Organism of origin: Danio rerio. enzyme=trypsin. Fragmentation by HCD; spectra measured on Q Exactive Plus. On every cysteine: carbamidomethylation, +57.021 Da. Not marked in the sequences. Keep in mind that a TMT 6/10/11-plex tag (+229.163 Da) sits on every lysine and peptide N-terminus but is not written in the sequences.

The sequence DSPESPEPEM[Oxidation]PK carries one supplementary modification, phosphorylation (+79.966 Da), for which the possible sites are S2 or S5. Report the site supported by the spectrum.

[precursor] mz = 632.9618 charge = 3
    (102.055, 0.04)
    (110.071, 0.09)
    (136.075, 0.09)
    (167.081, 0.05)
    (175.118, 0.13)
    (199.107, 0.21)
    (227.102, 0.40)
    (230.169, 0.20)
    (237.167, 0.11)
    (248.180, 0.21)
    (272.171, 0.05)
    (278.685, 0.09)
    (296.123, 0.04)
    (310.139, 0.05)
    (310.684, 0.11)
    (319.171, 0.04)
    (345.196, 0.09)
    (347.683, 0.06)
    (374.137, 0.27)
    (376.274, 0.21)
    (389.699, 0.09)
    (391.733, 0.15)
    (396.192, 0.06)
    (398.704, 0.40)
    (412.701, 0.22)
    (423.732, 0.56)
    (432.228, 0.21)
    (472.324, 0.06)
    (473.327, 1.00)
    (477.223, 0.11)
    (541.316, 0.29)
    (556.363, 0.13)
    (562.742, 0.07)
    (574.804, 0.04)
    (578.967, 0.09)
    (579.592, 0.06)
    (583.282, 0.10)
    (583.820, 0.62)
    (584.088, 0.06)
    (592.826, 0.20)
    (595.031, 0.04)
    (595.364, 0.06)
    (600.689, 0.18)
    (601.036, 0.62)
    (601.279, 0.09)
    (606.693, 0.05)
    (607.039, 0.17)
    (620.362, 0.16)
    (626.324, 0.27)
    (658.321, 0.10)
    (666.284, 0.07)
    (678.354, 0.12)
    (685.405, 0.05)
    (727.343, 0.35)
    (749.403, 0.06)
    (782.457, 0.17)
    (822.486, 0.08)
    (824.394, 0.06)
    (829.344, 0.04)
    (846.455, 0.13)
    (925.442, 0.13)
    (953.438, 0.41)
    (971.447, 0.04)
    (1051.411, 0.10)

Result: site S5, DSPES[Phospho]PEPEM[Oxidation]PK. The assignment to S5 agrees with b2 at 432.228 and b4 at 658.321, while the assignment to S2 does not.

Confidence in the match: very strong
Peaks accounted for:
102.055,immonium E
230.169,cleaved tag
237.167,y2^2
278.685,y3-CH4SO^2
310.684,y3^2
345.196,b1
374.137,int PEM[Oxidation]
376.274,y1
391.733,y5-CH4SO^2
423.732,y5^2
432.228,b2
473.327,y2
556.363,y3-CH4SO
620.362,y3
658.321,b4
685.405,y4-CH4SO
727.343,b5-H3PO4
749.403,y4
782.457,y5-CH4SO
824.394,b6-H3PO4
846.455,y5
953.438,b7-H3PO4
1051.411,b7